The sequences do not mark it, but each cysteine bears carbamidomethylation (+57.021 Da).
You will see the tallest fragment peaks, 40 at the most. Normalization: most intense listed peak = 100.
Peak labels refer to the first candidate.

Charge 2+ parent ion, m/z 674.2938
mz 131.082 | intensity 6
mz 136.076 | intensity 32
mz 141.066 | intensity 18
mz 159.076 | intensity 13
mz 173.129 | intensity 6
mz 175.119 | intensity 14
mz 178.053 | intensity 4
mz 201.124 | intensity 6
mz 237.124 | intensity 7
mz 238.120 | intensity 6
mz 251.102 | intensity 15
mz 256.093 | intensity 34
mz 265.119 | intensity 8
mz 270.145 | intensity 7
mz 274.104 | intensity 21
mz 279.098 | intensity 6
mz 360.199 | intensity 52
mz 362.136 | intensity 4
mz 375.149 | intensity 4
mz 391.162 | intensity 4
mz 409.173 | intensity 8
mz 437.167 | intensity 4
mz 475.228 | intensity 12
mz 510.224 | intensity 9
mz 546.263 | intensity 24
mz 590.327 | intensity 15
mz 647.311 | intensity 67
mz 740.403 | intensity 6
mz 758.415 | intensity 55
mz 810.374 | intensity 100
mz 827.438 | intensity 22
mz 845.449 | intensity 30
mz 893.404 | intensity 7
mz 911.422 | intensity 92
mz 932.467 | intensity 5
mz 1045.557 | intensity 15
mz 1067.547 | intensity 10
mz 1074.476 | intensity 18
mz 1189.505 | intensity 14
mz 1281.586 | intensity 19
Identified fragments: 175.12 y1 +R; 360.20 y3 +GQ; 475.23 y4 +D; 546.26 y5 +A; 647.31 y6 +T; 810.37 y7 +Y; 911.42 y8 +T; 1074.48 y9 +Y; 1189.51 y10 +D; 159.08 b2 +GT; 274.10 b3 +D; 437.17 b4 +Y; 893.40 y8-H2O; 141.07 b2-H2O; 256.09 b3-H2O; 131.08 a2; 409.17 a4; 237.12 internal YT-CO; 251.10 internal DY-CO; 265.12 internal YT; 279.10 internal DY; 136.08 imm. Y
Matches:
* GTDYTYTADGQR, 99%
Elemental formula: C56H82N16O23 | Error: -0.6 ppm | From protein: SusC-like TonB-dependent receptor (Fjoh_0403, A5FMY7) | Observed mass: 1346.573 Da

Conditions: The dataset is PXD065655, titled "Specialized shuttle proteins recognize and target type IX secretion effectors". Sample from Flavobacterium johnsoniae. Recorded for this sample: strain: CJ1827 (streptomycin-resistant derivative of ATCC 17061); material: cell lysate; medium: Casitone Yeast Extract (CYE); extract: anti-GFP co-immunoprecipitation after DSSO cross-linking. Enzyme: trypsin. Spectrometer: Q Exactive Plus. Note that fragments of known charge are reported as if singly charged.